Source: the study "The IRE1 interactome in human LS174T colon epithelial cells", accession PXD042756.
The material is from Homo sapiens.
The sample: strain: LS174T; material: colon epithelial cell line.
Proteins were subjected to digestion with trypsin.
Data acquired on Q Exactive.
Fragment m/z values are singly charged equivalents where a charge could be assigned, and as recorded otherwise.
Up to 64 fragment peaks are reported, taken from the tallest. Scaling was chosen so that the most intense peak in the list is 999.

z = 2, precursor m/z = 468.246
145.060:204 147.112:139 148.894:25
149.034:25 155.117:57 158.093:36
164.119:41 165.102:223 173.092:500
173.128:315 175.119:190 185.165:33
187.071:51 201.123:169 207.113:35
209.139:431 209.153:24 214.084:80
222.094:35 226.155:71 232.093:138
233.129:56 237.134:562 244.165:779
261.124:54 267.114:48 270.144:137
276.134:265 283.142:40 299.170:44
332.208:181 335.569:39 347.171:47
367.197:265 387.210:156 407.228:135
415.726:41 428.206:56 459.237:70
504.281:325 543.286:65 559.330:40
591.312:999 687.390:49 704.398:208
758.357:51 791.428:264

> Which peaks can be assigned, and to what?
147.112 -> y1+ +K, 244.165 -> y2+ +P, 407.228 -> y3+ +Y, 504.281 -> y4+ +P, 591.312 -> y5+ +S, 704.398 -> y6+ +I, 791.428 -> y7+ +S, 145.060 -> b2+ +SG, 232.093 -> b3+ +S, 226.155 -> y2-H2O+, 387.210 -> y7-H2O++, 415.726 -> y8-H2O++, 214.084 -> b3-H2O+, 459.237 -> precursor-H2O++, 173.128 -> int SI-CO, 201.123 -> int SI, 233.129 -> int PY-CO, 261.124 -> int PY

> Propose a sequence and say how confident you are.
SGSISPYPK
Match confidence: very strong, 99%

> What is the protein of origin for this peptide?
Serine/arginine repetitive matrix protein 2 (SRRM2, Q9UQ35), residues 990 to 998.